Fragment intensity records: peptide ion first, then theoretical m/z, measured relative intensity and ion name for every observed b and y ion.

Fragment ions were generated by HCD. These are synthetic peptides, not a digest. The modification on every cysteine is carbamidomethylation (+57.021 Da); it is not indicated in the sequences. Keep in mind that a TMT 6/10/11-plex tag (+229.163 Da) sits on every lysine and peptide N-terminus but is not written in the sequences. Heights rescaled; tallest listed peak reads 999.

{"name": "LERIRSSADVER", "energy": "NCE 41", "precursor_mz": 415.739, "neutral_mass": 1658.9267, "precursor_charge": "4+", "masses": [175.119, 299.866, 304.162, 314.703, 328.877, 343.254, 357.887, 371.245, 381.566, 396.886, 403.230, 419.909, 439.901, 449.295, 452.931, 460.233, 472.297, 492.811, 495.946, 516.775, 518.257, 536.327, 571.846, 589.294, 629.359, 676.326, 741.482, 763.358], "heights": [999, 110, 559, 220, 40, 180, 30, 50, 30, 60, 689, 829, 20, 20, 10, 30, 130, 40, 50, 70, 370, 20, 50, 100, 140, 40, 10, 60], "ion": ["y1", "b5+++", "y2", "b3++", "b6+++", "b1", "b7+++", "b4++", "b8+++", "y10+++", "y3", "b9+++", "y11+++", "b5++", "b10+++", "y8++", "b2", "b6++", "b11+++", "y9++", "y4", "b7++", "b8++", "y5", "b9++", "y6", "b4", "y7"]}

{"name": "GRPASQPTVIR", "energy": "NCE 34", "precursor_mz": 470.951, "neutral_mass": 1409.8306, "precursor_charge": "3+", "masses": [175.119, 222.150, 293.190, 413.740, 512.790, 562.325, 562.830, 585.372, 618.867], "heights": [749, 125, 250, 250, 500, 999, 375, 624, 375], "ion": ["y1", "b2++", "y5++", "b6++", "b8++", "b9++", "y10++", "y5", "b10++"]}

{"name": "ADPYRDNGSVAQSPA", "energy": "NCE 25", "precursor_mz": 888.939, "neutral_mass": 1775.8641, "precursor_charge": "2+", "masses": [187.108, 274.140, 301.207, 402.198, 416.234, 473.235, 603.291, 652.825, 688.344, 752.373, 795.889, 830.400, 844.416, 947.478, 1304.643, 1361.644, 1375.680, 1476.671, 1503.739, 1590.771], "heights": [220, 130, 40, 30, 939, 20, 20, 80, 40, 380, 999, 40, 60, 90, 50, 500, 30, 20, 60, 50], "ion": ["y2", "y3", "b1", "y4", "b2", "y5", "b9++", "b10++", "b11++", "b12++", "b13++", "y9", "b14++", "b6", "b10", "y13", "b11", "y14", "b12", "b13"]}